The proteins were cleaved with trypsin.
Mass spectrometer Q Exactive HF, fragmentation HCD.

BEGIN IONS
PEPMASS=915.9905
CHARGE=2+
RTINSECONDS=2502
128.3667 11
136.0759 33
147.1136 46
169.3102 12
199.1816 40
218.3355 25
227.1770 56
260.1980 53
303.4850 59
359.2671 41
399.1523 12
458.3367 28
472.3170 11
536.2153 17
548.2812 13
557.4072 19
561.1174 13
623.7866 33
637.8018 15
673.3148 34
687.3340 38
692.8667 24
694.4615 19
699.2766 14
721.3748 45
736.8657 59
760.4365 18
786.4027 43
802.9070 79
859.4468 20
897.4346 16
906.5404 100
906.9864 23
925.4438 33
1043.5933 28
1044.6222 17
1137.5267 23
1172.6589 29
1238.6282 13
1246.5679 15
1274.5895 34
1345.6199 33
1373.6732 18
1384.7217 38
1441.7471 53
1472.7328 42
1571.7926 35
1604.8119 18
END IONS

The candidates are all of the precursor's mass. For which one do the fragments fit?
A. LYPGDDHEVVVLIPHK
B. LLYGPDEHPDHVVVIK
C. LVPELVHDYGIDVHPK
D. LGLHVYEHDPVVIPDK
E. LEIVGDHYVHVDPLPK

B.

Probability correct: 0.99
Peak labels:
y1 147.1136
y2 260.1980
y3 359.2671
y4 458.3367
y5 557.4072
y6 694.4615
y8 906.5404
y9 1043.5933
y10 1172.6589
y12 1384.7217
y12 2+ 692.8667
y13 1441.7471
y13 2+ 721.3748
y14 1604.8119
y14 2+ 802.9070
y15 2+ 859.4468
b2 227.1770
b8 925.4438
b10 1137.5267
b11 1274.5895
b11 2+ 637.8018
b12 1373.6732
b12 2+ 687.3340
b13 1472.7328
b13 2+ 736.8657
b14 1571.7926
b14 2+ 786.4027
a2 199.1816
p-H2O 2+ 906.9864
internal-GPDE 399.1523
internal-PDHVV 548.2812
immonium Y 136.0759